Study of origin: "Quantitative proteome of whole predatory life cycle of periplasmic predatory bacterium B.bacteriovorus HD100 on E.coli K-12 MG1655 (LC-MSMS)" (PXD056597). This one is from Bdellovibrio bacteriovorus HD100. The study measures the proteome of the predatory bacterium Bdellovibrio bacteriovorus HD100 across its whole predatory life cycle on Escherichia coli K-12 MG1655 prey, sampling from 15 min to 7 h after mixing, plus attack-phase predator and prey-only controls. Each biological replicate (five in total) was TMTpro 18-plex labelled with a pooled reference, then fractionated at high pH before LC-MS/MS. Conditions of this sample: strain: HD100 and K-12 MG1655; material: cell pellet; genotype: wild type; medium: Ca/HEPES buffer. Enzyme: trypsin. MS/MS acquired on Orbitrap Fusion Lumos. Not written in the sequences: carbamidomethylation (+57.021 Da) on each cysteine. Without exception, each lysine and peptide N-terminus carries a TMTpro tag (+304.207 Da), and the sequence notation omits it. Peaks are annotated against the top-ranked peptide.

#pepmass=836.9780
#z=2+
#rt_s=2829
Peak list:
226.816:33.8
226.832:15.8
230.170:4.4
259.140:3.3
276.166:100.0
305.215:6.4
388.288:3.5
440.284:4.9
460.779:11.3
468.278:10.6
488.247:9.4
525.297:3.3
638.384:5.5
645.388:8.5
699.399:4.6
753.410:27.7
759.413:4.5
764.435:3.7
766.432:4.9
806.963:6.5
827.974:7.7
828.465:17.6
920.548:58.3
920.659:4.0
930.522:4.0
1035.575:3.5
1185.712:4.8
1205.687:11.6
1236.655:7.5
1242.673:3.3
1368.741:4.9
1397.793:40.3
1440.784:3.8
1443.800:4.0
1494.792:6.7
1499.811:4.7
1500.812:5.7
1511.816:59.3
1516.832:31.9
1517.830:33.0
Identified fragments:
mz,ion
276.166,y2 +TR
488.247,y4 +PD
920.548,y5 +K
460.779,y5^2
1035.575,y6 +D
1205.687,y8 +GI
468.278,b1 +Y
525.297,b2 +G
638.384,b3 +I
753.410,b4 +D
1185.712,b5 +K
1397.793,b7 +PD
699.399,b7^2
259.140,y2-NH3
440.284,a1
827.974,precursor-H2O^2
828.465,precursor-NH3^2
645.388,int. DKP
305.215,whole tag
Call: YGIDKPDTR - secure, 99%
Bonds covered: 6 of 8
Taxon: Bdellovibrio bacteriovorus